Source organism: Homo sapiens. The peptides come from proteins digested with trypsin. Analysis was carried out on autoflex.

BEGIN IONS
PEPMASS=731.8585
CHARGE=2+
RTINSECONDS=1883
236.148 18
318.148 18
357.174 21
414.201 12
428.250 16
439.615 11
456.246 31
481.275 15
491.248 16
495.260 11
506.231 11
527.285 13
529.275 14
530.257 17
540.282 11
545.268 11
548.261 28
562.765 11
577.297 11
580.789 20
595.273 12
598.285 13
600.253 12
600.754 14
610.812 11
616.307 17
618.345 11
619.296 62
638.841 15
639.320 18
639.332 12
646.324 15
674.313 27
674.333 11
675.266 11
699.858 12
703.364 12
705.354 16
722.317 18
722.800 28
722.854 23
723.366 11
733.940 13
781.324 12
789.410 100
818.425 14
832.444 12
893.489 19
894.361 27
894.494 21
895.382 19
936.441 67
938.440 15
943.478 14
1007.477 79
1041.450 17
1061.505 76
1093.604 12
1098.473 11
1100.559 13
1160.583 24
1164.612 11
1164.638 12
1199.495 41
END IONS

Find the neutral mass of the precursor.
1461.702 Da, found by subtracting 1.00728 from the m/z and multiplying the difference by 2.

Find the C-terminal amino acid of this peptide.
K, lysine.

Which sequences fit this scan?
ADIGVAM[Oxidation]GIAGSDAAK
P(correct): 99%
Not ruled out: none

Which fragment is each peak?
318.148 -> int. VAM[Oxidation], 357.174 -> b4, 428.250 -> a5, 456.246 -> b5, 491.248 -> y5, 527.285 -> b6, 530.257 -> y6-H2O, 545.268 -> y12-NH3++, 548.261 -> y6, 619.296 -> y7, 638.841 -> y14++, 646.324 -> a7, 674.313 -> b7, 699.858 -> p-CH4SO++, 722.854 -> p-H2O++, 789.410 -> y9, 936.441 -> y10, 943.478 -> y11-CH4SO, 1007.477 -> y11

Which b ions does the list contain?
b4, b5, b6 and b7.

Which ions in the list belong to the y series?
y5, y6, y7, y9, y10, y11 and y14.